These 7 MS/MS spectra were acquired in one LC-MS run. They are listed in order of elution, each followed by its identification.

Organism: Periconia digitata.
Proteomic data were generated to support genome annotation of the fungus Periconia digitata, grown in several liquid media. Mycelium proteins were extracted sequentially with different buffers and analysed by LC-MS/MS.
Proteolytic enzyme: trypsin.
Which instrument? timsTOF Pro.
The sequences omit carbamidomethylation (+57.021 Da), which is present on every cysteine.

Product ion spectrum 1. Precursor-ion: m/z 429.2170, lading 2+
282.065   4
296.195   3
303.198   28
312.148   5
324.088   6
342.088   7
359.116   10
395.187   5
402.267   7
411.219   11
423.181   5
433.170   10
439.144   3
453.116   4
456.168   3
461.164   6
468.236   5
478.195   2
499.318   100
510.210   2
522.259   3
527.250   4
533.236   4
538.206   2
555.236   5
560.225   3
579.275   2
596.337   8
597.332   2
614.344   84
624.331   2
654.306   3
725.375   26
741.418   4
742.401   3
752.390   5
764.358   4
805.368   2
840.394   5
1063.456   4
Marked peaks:
499.318 → y5
614.344 → y6
303.198 → y3
725.375 → y7-NH3
411.219 → int DPVV
359.116 → b3
596.337 → y6-H2O
342.088 → b3-NH3
402.267 → y4
555.236 → b5
456.168 → b4
439.144 → b4-NH3
296.195 → int PVV
742.401 → y7
654.306 → b6
538.206 → b5-NH3
Putative peptide: DQDPVVGK
P(correct): 0.99

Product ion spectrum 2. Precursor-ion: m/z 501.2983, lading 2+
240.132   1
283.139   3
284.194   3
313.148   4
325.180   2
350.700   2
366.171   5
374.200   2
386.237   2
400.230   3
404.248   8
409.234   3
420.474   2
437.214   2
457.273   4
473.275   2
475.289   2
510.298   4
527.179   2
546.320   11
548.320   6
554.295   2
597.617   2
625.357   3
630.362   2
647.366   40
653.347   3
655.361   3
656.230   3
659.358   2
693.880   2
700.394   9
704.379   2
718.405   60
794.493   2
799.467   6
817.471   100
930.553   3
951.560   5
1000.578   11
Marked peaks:
817.471 → y9
718.405 → y8
647.366 → y7
546.320 → y6
700.394 → y8-H2O
404.248 → y4
799.467 → y9-H2O
457.273 → y5-H2O
400.230 → y9-H2O++
409.234 → y9++
930.553 → y10
284.194 → b3
475.289 → y5
350.700 → y8-H2O++
386.237 → y4-H2O
Putative peptide: AIVATAAGTVK
P(correct): 0.99

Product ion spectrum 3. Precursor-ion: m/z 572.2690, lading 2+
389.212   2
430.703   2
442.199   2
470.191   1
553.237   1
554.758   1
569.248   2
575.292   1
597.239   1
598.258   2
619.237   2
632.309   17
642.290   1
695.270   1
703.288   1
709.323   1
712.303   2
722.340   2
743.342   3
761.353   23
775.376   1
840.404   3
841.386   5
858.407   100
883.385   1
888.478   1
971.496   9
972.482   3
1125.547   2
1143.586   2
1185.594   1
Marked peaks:
858.407 → y7
761.353 → y6
632.309 → y5
971.496 → y8
841.386 → y7-NH3
840.404 → y7-H2O
743.342 → y6-H2O
598.258 → int PEGWQ
389.212 → y3
712.303 → int PEGWQN
569.248 → b6
575.292 → y4
883.385 → b8
Putative peptide: GDLPEGWQNK
P(correct): 0.99

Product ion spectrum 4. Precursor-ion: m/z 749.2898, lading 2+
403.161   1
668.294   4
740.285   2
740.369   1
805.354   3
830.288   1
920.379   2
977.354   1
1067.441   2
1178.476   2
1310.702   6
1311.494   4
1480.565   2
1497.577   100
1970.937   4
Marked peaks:
1497.577 → precursor
1311.494 → y9
668.294 → y4
805.354 → y5
1067.441 → y7
740.285 → precursor-H2O++
920.379 → y6
1178.476 → y8-H2O
830.288 → b7
977.354 → b8
Putative peptide: GEDEFDHFCWR
P(correct): 0.90

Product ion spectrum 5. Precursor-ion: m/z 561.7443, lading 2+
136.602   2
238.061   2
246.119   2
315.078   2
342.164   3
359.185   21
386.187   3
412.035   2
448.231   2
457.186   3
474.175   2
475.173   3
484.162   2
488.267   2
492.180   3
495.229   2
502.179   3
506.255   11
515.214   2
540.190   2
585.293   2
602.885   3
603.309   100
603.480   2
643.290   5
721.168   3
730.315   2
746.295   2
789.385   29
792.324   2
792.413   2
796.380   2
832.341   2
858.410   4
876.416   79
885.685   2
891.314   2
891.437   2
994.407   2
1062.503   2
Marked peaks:
603.309 → y5
876.416 → y7
789.385 → y6
506.255 → y4
858.410 → y7-H2O
502.179 → b4-H2O
342.164 → y3-NH3
495.229 → y8-H2O++
746.295 → b6-H2O
585.293 → y5-H2O
Putative peptide: DMSWPFPDK
P(correct): 0.99

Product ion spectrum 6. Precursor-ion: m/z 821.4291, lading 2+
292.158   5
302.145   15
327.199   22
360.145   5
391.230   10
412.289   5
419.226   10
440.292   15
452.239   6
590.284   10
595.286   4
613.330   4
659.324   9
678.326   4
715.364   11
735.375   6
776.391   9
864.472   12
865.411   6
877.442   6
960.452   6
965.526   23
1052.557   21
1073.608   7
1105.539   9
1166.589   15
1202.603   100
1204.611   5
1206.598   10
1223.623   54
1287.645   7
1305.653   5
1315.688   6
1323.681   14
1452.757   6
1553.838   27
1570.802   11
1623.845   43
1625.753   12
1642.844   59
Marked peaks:
1202.603 → y10
327.199 → b3
440.292 → b4
715.364 → y12++
1105.539 → y9
776.391 → y6
1315.688 → y11
877.442 → y7
412.289 → a4
Putative peptide: IVNLPVETSWQDLK
P(correct): 0.90

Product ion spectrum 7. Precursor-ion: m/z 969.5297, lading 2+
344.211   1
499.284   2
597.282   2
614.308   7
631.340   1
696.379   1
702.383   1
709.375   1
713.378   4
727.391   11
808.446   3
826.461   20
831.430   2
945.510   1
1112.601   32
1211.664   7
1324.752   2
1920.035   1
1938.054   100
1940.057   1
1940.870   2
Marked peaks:
1938.054 → precursor
1112.601 → y10
826.461 → b8
727.391 → b7
614.308 → b6
1211.664 → y11
808.446 → b8-H2O
831.430 → y7
499.284 → b5
1324.752 → y12
597.282 → b6-NH3
702.383 → y6
631.340 → y5
709.375 → b7-H2O
Putative peptide: ISAVQDIVPALEASQQLR
P(correct): 0.90